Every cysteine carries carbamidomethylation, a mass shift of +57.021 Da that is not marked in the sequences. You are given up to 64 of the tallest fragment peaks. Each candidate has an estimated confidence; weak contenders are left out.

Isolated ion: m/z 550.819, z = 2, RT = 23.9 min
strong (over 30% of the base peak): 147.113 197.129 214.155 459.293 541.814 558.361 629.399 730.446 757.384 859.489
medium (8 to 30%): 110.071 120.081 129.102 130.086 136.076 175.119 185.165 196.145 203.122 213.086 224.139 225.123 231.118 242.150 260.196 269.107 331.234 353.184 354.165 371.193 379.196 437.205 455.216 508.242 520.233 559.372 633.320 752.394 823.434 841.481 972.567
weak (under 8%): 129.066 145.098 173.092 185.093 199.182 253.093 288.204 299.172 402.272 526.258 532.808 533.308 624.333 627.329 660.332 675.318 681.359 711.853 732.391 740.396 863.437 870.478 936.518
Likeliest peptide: QLETAVGAAIK
Match confidence: 0.99
Alternatives: n/a
Elemental formula: C48H85N13O16
Theoretical neutral mass: 1099.6237 Da
Matched intensity: 63%
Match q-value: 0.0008
Stretches of unproven order: none
Ions assigned:
129.066,internal GA
129.102,y1-H2O
130.086,y1-NH3
145.098,internal TA-CO
147.113,y1
173.092,internal TA
214.155,a2
224.139,b2-H2O
225.123,b2-NH3
242.150,b2
260.196,y2
299.172,internal AVGA
331.234,y3
353.184,b3-H2O
354.165,b3-NH3
371.193,b3
402.272,y4
455.216,b4-NH3
459.293,y5
541.814,p-H2O²⁺
558.361,y6
624.333,b6-H2O
629.399,y7
681.359,b7-H2O
730.446,y8
752.394,b8-H2O
823.434,b9-H2O
841.481,y9-H2O
859.489,y9
936.518,b10-H2O
972.567,y10

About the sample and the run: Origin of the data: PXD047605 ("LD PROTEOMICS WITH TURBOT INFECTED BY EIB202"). The material is from Scophthalmus maximus. Experimental condition: material: liver lipid droplets; time: 48 hours post-injection; treatment: PBS injection (control). Proteins were cut into peptides with trypsin. Recorded with HCD fragmentation (instrument: Q Exactive HF).